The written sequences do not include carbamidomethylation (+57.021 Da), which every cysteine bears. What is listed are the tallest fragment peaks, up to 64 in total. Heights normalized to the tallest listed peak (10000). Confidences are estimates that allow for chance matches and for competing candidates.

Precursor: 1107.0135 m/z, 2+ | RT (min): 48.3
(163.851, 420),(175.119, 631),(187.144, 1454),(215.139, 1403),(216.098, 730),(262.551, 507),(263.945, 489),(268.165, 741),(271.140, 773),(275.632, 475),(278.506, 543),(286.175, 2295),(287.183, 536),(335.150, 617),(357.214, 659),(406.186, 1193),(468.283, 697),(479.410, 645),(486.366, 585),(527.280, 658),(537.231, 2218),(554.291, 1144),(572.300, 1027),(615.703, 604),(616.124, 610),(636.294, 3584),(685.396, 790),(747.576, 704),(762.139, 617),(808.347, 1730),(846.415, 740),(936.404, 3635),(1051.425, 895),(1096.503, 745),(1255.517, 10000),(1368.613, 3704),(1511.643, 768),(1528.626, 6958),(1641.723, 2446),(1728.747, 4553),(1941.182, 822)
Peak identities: 175.119 y1 +R; 335.150 y2 +C; 406.186 y3 +A; 537.231 y4 +M; 636.294 y5 +V; 808.347 y7 +GD; 936.404 y8 +Q; 1051.425 y9 +D; 1255.517 y11 +FG; 1368.613 y12 +I; 1528.626 y13 +C; 1641.723 y14 +L; 1728.747 y15 +S; 215.139 b2 +TL; 286.175 b3 +A; 357.214 b4 +A; 572.300 b6 +QS; 685.396 b7 +L; 268.165 b3-H2O; 554.291 b6-H2O; 187.144 a2; 216.098 int. QS; 271.140 int. AAQ
ID: TLAAQSLCIFGDQGDVMACR
Confidence in the match: 0.99
Mods: only the fixed ones
Calculated monoisotopic mass: 2212.0075 Da
Matched intensity: 83%
Bonds covered: 16 of 19
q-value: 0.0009
From protein: Pyruvate:ferredoxin oxidoreductase (nifJ, E6MEU9)
Order not fixed by the main ion series: T1-L2, F10-G11, G14-D15

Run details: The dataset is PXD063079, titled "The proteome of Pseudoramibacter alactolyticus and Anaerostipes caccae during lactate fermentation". Organisms in this study: Anaerostipes caccae and Pseudoramibacter alactolyticus. Experimental condition: material: cells; time: mid-exponential phase. The digesting enzyme was trypsin. Acquisition details: instrument Q Exactive, fragmentation HCD.